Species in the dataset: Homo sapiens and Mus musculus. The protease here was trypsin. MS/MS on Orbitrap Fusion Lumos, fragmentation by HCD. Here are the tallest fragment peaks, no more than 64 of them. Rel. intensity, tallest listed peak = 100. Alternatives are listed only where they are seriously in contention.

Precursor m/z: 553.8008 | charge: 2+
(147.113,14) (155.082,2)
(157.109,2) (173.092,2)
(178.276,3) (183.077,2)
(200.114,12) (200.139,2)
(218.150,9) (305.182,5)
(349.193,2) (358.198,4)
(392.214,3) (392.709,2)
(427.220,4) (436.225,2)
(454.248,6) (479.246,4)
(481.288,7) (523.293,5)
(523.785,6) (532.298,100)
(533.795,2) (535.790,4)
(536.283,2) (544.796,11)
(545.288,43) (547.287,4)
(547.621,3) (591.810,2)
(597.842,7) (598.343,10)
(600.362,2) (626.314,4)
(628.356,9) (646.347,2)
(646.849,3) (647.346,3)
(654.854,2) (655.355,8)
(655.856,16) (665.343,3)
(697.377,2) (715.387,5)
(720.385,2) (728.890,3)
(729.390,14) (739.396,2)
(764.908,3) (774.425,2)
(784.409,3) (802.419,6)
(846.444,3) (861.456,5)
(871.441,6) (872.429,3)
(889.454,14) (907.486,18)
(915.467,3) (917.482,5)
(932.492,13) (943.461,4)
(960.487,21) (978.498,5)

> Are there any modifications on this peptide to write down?
Yes, it carries carbamylation on the N-terminus.

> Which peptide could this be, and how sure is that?
[+43.0058]-RPALFSSSAK, 85%

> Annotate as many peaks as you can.
545.288  precursor-17(2+)
960.487  b9
907.486  y9
889.454  b8
147.113  y1
932.492  a9
200.114  b1
544.796  precursor-18(2+)
218.150  y2
628.356  b5
481.288  b4
802.419  b7
871.441  b8-18
454.248  y9(2+)
715.387  b6
861.456  a8
305.182  y3
943.461  b9-17
479.246  y5
358.198  b6(2+)
626.314  y6
784.409  b7-18
392.214  y4
872.429  b8-17
392.709  b7-18(2+)
774.425  a7
200.139  y2-18
739.396  y7
697.377  b6-18
349.193  b6-18(2+)
600.362  a5
436.225  b8-18(2+)

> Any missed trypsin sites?
The peptide contains none.

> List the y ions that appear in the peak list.
y1, y2, y3, y4, y5, y6, y7 and y9.